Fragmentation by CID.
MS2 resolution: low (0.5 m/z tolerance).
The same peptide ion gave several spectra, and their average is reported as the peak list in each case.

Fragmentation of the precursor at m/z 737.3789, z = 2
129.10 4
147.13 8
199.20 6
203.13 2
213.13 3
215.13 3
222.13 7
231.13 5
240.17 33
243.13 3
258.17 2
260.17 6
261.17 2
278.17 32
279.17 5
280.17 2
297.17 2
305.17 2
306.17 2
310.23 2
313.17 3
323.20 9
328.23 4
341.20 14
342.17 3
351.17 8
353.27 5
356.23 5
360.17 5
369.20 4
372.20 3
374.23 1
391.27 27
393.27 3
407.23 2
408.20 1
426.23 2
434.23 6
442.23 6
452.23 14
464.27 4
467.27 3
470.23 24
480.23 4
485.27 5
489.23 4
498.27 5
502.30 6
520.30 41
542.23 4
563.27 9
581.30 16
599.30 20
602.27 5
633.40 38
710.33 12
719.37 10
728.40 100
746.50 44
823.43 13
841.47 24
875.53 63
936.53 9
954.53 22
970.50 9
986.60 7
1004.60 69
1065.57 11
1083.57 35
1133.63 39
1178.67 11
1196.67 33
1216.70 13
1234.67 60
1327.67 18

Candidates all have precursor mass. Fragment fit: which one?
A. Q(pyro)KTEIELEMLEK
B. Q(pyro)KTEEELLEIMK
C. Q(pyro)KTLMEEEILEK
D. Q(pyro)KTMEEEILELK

B, sequence Q(pyro)KTEEELLEIMK. Count of matched b and y ions: 12 for A, 22 for B, 7 for C and 8 for D.

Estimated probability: 99%
Interpreted peaks:
147.13 → y1
278.17 → y2
391.27 → y3
520.30 → y4
633.40 → y5
746.50 → y6
875.53 → y7
1004.60 → y8
1133.63 → y9
1234.67 → y10
240.17 → b2
341.20 → b3
470.23 → b4
599.30 → b5
841.47 → b7
954.53 → b8
1083.57 → b9
1196.67 → b10
1327.67 → b11
129.10 → y1-H2O
260.17 → y2-H2O
374.23 → y3-NH3
502.30 → y4-H2O
986.60 → y8-H2O
1216.70 → y10-H2O
222.13 → b2-H2O
323.20 → b3-H2O
452.23 → b4-H2O
581.30 → b5-H2O
710.33 → b6-H2O
823.43 → b7-H2O
936.53 → b8-H2O
1065.57 → b9-H2O
1178.67 → b10-H2O
313.17 → a3
442.23 → a4
728.40 → p-H2O(2+)